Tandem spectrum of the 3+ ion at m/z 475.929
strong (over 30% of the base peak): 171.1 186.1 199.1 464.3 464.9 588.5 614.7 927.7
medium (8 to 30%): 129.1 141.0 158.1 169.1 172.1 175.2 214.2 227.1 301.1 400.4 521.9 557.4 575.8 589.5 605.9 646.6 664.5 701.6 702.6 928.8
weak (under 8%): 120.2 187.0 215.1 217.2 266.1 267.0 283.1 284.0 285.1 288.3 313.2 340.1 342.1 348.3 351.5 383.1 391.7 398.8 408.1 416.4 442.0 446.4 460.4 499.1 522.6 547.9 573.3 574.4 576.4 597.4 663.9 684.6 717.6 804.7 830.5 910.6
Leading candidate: VVNADPEIGDRLK
Probability: 0.99
Calculated mass: 1424.7623 Da; Share of listed intensity explained: 54%; Cleavages seen: 9 of 12; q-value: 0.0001
Peak annotations: 416.4 = y3; 588.5 = y5; 701.6 = y6; 351.5 = y6^2; 830.5 = y7; 927.7 = y8; 464.3 = y8^2; 521.9 = y9^2; 557.4 = y10^2; 614.7 = y11^2; 663.9 = y12^2; 199.1 = b2; 313.2 = b3; 129.1 = y1-H2O; 171.1 = a2; 589.5 = y5 M+1; 702.6 = y6 M+1; 928.8 = y8 M+1

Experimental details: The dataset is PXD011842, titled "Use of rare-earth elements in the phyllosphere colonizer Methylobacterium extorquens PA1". The sample was taken from Methylorubrum extorquens PA1. Sample details: strain: PA1; material: bacterial cells. Proteolysis: trypsin. Acquisition: HCD on Orbitrap Fusion. The fragment scans are low resolution (about ±0.5 m/z).